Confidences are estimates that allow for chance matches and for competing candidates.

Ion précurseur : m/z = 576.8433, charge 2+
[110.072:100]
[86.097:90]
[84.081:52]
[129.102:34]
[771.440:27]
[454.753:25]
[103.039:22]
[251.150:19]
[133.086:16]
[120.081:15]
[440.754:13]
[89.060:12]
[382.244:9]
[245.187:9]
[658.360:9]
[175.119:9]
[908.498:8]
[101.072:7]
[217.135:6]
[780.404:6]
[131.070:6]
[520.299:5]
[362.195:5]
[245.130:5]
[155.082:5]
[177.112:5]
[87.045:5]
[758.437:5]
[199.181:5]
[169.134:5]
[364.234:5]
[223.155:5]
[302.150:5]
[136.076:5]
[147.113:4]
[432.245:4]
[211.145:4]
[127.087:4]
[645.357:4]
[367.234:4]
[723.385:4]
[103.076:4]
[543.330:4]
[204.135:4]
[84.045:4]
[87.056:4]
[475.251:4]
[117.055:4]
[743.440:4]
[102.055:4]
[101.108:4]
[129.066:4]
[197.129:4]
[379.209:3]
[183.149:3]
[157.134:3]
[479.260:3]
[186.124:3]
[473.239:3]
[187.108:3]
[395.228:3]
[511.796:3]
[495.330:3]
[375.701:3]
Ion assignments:
m/z 245.187: y2
m/z 382.244: y3
m/z 495.330: y4
m/z 186.124: b2
m/z 543.330: b5
m/z 658.360: b6
m/z 771.440: b7
m/z 908.498: b8
m/z 454.753: b8^2+
m/z 364.234: y3-18
m/z 101.108: a1
m/z 127.087: internal GP-28
m/z 155.082: internal GP
m/z 217.135: internal PF-28
m/z 223.155: internal LH-28
m/z 245.130: internal PF
m/z 251.150: internal LH
m/z 302.150: internal GPF
m/z 473.239: internal PFID
m/z 479.260: internal IDLH
m/z 723.385: internal PFIDLH
m/z 84.081: imm(K-17)
m/z 86.097: imm(L/I)
m/z 110.072: imm(H)
m/z 120.081: imm(F)
Plausible peptides:
1. KGPFIDLHLL (0.98)
Formula: C56H89N13O13
Theoretical neutral mass: 1151.6703 Da
Mass error: +1.5 ppm
Matched intensity: 63%
Measured neutral mass: 1151.672 Da
Residues the ladder does not order: K1-G2, P3-I5

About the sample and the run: The biological material was derived from Salmonella enterica subsp. enterica serovar Cerro. Streptavidin bead pull-down with biotinylated DNA probes, SDS-PAGE, in-gel trypsin digestion, Strata X desalting, nano-LC C18 (44 min gradient), Q Exactive HCD MS/MS, Mascot search. Recorded for this sample: strain: Cerro 87; material: cell lysate pull-down; medium: LB; treatment: PT-modified DNA probe B12 pull-down. Digested with trypsin. Spectra from Q Exactive.